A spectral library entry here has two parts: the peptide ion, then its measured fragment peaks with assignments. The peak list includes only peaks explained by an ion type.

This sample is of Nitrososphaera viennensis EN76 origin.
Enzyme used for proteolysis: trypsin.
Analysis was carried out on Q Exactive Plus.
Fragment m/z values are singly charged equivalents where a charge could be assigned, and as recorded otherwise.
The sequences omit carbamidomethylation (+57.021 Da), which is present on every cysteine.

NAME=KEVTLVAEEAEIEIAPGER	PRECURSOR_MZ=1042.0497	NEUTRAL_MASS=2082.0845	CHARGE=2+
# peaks
175.119 / 0.02 y1
240.134 / 0.05 b2-H2O
258.145 / 0.04 b2
339.202 / 0.05 b3-H2O
357.212 / 0.17 b3
440.253 / 0.03 b4-H2O
458.235 / 0.37 y4
529.272 / 0.11 y5
543.347 / 0.02 a5
553.337 / 0.04 b5-H2O
571.345 / 0.24 b5
642.352 / 0.03 y6
652.405 / 0.02 b6-H2O
670.413 / 0.26 b6
741.450 / 0.07 b7
771.400 / 0.10 y7
870.500 / 0.04 b8
999.530 / 0.03 b9
1013.536 / 0.04 y9
1084.562 / 0.20 y10
1213.602 / 0.21 y11
1342.652 / 0.23 y12
1413.689 / 1.00 y13
1512.756 / 0.53 y14
1625.855 / 0.27 b15
1726.885 / 0.08 y16
Confidence in the match: near certain, 98%